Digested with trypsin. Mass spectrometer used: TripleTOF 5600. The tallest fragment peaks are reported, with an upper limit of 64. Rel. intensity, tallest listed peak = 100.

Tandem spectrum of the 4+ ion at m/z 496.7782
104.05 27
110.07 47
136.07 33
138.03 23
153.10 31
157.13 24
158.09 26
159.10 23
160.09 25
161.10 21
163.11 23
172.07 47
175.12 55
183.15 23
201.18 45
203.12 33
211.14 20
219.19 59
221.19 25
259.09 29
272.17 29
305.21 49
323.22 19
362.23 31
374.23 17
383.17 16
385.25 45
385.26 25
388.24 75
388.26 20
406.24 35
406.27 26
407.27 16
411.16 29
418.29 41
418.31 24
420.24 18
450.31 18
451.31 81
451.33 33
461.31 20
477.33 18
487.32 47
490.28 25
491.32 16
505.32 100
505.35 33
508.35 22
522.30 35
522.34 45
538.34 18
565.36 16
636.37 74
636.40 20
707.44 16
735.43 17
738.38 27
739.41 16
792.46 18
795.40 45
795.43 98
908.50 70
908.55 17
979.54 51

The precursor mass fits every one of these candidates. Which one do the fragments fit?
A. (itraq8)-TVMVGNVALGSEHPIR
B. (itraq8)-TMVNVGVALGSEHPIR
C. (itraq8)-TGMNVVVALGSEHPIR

A
The matched b and y ions number 9 for A, 7 for B and 6 for C.

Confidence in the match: 0.99
Peak assignments: y1 = 175.12, y3 = 385.25, b1 = 406.27, internal-GSEH = 411.16, a2 = 477.33, b2-H2O = 487.32, b2 = 505.32, y4 = 522.30, b3 = 636.37, a4 = 707.44, b4 = 735.43, y6 = 738.38, b5 = 792.46, y7 = 795.40, y8 = 908.50, y9 = 979.54